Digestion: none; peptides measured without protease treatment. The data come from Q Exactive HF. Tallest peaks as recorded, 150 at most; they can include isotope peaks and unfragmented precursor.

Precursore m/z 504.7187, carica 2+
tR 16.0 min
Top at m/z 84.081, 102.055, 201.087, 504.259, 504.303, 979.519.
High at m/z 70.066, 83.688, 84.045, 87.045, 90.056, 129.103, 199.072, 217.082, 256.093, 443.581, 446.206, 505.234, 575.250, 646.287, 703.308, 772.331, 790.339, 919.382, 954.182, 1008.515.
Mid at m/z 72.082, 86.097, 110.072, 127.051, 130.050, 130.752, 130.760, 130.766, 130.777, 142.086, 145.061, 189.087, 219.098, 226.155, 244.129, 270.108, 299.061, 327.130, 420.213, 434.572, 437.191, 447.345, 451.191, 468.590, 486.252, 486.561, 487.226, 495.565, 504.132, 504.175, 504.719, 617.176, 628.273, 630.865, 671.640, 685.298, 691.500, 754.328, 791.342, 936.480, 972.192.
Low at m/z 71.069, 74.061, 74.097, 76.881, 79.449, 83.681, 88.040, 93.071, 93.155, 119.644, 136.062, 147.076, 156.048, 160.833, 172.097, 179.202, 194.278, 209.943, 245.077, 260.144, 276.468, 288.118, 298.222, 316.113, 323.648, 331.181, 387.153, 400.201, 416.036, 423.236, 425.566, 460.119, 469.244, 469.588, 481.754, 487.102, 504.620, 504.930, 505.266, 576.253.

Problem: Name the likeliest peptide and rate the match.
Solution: KMADEAGSEA, 99%

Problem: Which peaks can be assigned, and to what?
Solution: immonium E-H2O 84.045, immonium K-NH3 84.081, immonium D 88.040, y1 90.056, immonium E 102.055, y2-H2O 201.087, y2 219.098, b2 260.144, y3-H2O 288.118, internal ADE 316.113, b6++ 323.648, b3 331.181, internal ADEA 387.153, b4 446.206, b9-H2O++ 451.191, prec++ 504.719, b5 575.250, b5 isotope 576.253, b6-H2O 628.273, b6 646.287, b7-H2O 685.298, b7 703.308, b8-H2O 772.331, b8 790.339, b8 isotope 791.342, b9 919.382

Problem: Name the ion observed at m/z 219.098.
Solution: The ion y2 gives the peak at m/z 219.098; it corresponds to the last 2 residues (EA), charge 1+.

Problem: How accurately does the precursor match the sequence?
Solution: Compared with the calculated m/z (504.7188), the error amounts to -0.1 ppm.

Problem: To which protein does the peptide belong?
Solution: Fibrinogen alpha chain (FGA, P02671), residues 602 to 611.

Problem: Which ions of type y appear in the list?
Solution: y1 and y2.